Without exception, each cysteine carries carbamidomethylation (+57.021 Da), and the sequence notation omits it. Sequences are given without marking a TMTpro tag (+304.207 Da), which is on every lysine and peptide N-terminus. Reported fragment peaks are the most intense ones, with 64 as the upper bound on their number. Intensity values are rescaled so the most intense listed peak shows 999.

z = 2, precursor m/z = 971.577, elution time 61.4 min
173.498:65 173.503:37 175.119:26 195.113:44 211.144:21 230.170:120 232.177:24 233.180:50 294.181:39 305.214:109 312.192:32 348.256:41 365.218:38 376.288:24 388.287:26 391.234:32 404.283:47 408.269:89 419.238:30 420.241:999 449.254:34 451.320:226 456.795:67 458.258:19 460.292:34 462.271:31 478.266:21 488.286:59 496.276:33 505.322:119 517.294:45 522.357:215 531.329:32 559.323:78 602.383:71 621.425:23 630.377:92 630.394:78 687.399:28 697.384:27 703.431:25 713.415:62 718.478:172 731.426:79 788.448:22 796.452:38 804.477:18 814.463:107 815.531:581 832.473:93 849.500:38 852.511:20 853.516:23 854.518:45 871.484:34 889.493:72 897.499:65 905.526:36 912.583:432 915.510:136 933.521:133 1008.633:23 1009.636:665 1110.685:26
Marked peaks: [(451.32, "y1+ +K"), (522.36, "y2+ +A"), (621.43, "y3+ +V"), (718.48, "y4+ +P"), (815.53, "y5+ +P"), (912.58, "y6+ +P"), (456.80, "y6++"), (1009.64, "y7+ +P"), (505.32, "y7++"), (1110.69, "y8+ +T"), (420.24, "b1+ +D"), (517.29, "b2+ +P"), (630.38, "b3+ +L"), (731.43, "b4+ +T"), (832.47, "b5+ +T"), (933.52, "b6+ +T"), (713.42, "b4-H2O+"), (814.46, "b5-H2O+"), (915.51, "b6-H2O+"), (602.38, "a3+"), (703.43, "a4+"), (804.48, "a5+"), (905.53, "a6+"), (195.11, "int(PP)"), (211.14, "int(PL)"), (294.18, "int(PPV)"), (312.19, "int(PLT)"), (365.22, "int(PPVA)"), (391.23, "int(PPPV)"), (462.27, "int(PPPVA)"), (488.29, "int(PPPPV)"), (559.32, "int(PPPPVA)"), (305.21, "cleaved tag")]
Proposed sequence: DPLTTTPPPPVAK
Confidence: firm, 99%
Elemental formula: C77[13C]14H150N16[15N]4O25; Protein match: ArfGAP with SH3 domain, ankyrin repeat and PH domain 2 (Asap2, A0A8I5ZL33); Position in protein: 798-810; Species: Rattus norvegicus; Order not shown by the fragments: none

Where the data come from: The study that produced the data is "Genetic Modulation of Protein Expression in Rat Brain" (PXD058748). Source organism: Rattus norvegicus. Proteolysis was carried out with trypsin. MS2 spectra: HCD, acquired on Orbitrap Fusion.